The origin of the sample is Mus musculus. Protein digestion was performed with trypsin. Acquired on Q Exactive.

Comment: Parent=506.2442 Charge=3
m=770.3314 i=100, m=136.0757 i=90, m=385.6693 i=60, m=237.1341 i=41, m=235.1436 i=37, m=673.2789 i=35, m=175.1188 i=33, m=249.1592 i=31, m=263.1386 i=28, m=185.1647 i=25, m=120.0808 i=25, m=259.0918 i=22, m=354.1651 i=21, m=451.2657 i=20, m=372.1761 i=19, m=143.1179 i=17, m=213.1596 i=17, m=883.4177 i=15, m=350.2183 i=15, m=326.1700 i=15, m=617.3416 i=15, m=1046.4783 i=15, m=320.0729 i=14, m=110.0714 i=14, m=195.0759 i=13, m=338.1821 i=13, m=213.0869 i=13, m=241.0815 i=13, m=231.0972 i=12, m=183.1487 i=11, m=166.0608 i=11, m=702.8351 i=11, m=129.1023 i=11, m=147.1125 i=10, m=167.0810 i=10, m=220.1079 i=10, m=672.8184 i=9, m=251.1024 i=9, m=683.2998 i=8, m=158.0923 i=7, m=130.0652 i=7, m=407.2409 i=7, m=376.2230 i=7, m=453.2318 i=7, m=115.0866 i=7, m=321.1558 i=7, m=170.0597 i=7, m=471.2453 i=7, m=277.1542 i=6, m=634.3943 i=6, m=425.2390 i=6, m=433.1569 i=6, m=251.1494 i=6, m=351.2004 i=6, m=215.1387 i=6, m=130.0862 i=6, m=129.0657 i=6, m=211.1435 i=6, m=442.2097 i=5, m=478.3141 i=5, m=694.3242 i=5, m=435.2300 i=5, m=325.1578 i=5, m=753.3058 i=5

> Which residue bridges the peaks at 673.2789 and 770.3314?
Subtraction gives 97.0525, which matches the residue mass of proline (P) (97.0528).

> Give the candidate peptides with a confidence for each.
{"EEIVYLPC(cys)IYR": "fairly high"}

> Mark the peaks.
* 136.0757 = imm Y
* 158.0923 = y1-17
* 175.1188 = y1
* 183.1487 = int. LP-28
* 185.1647 = int. IV-28
* 211.1435 = int. LP
* 213.1596 = int. IV
* 231.0972 = a2
* 235.1436 = int. VY-28
* 241.0815 = b2-18
* 249.1592 = int. YL-28
* 259.0918 = b2
* 263.1386 = int. VY
* 277.1542 = int. YL
* 320.0729 = int. PC(cys)
* 321.1558 = y2-17
* 338.1821 = y2
* 354.1651 = b3-18
* 372.1761 = b3
* 376.2230 = int. IVY
* 385.6693 = y5^2
* 433.1569 = int. LPC(cys)
* 442.2097 = y6^2
* 451.2657 = y3
* 453.2318 = b4-18
* 471.2453 = b4
* 673.2789 = y4
* 753.3058 = y5-17
* 770.3314 = y5
* 883.4177 = y6
* 1046.4783 = y7

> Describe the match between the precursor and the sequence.
theoretical_mz=506.2440; error=+0.4 ppm.